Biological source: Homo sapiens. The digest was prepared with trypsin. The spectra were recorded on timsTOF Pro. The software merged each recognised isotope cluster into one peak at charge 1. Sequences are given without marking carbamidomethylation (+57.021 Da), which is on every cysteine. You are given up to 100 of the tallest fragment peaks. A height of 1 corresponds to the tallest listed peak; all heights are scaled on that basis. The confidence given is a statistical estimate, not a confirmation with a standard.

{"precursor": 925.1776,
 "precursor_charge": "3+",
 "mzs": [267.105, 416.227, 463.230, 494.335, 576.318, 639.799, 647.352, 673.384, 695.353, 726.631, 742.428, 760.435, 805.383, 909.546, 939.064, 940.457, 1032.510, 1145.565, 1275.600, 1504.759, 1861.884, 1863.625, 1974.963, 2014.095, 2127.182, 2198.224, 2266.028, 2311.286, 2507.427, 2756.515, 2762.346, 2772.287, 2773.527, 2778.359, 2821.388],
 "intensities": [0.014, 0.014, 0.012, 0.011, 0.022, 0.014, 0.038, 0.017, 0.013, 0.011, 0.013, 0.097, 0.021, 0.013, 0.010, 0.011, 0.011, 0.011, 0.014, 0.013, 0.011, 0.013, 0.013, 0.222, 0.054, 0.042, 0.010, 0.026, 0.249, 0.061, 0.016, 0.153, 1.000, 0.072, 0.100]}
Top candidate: EHPVLALPGAPAQFPVLEEHRPLQK (90%)
Modified residues: none | Molecular formula: C128H201N35O34 | Explained intensity: 75% | Backbone bonds with an ion: 6 of 24 | Species: Homo sapiens | Measured neutral mass: 2772.511 Da
Assignments: 2773.53 precursor | 2507.43 y23 | 2014.10 y18 | 760.44 b7 | 2127.18 y19 | 2198.22 y20 | 647.35 b6 | 2311.29 y21 | 576.32 b5 | 673.38 y11++ | 267.11 b2 | 742.43 b7-H2O | 463.23 b4 | 494.34 int(PVLAL)